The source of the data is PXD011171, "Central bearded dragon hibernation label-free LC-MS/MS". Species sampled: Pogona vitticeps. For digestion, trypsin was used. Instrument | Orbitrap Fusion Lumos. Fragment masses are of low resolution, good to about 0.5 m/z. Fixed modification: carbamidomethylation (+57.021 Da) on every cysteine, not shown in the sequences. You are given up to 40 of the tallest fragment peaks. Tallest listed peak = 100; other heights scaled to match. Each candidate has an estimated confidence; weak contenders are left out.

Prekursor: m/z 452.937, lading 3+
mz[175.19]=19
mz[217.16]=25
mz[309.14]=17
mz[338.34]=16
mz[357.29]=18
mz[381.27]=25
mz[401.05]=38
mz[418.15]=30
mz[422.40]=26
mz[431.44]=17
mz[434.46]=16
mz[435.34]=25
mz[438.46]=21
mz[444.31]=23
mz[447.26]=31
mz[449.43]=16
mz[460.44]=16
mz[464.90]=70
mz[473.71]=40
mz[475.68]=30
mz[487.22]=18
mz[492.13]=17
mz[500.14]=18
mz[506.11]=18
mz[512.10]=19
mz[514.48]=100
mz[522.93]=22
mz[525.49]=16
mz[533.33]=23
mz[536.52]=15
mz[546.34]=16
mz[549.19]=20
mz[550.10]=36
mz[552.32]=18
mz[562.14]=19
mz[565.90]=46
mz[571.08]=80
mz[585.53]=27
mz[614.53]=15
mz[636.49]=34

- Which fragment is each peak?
  175.19  y1
444.31  y3
357.29  y6++
401.05  y7++
464.90  y8++
514.48  y9++
571.08  y10++
217.16  b2
447.26  precursor-H2O+++

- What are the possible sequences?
  SEIVKSPATLRR (prob. 0.99)

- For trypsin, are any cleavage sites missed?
  2; cleavage was missed after K5 and R11.